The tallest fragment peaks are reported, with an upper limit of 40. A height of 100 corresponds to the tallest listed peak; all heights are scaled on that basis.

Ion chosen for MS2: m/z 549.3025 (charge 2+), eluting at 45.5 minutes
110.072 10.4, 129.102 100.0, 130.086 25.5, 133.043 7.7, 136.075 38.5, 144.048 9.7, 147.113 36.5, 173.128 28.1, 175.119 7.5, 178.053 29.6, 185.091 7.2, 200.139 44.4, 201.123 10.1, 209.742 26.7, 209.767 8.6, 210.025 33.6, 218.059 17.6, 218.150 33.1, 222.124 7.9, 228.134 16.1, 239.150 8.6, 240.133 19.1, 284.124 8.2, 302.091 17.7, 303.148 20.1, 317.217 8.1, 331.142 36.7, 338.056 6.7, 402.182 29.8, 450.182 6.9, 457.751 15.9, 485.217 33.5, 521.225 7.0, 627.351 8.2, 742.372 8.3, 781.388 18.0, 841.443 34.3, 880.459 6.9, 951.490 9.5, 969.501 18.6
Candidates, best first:
  KQVDFYVAK (confidence 0.99)
PTMs: none; Calculated monoisotopic mass: 1096.5917 Da; Precursor error: -1.1 ppm; Share of listed intensity explained: 52%; Protein match: Phenylalanine--tRNA ligase beta subunit (pheT, A0A3Q8C9C8)
Identified fragments: {"129.102": "y1-H2O+", "130.086": "y1-NH3+", "136.075": "immonium Y", "147.113": "y1+", "200.139": "y2-H2O+", "201.123": "y2-NH3+", "218.150": "y2+", "239.150": "b2-H2O+", "240.133": "b2-NH3+", "317.217": "y3+", "627.351": "y5+", "742.372": "y6+", "781.388": "b6+", "841.443": "y7+", "880.459": "b7+", "951.490": "b8+", "969.501": "y8+"}

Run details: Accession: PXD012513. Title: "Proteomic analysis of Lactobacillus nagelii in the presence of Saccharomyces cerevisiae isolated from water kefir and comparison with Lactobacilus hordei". Sample details: organism: Liquorilactobacillus hordei; strain: TMW 1.1822; material: whole culture cells; treatment: none (single culture); time: 10 hour; medium: water kefir medium. Protease used: trypsin. Tandem mass spectra were obtained on Q Exactive HF by means of HCD fragmentation.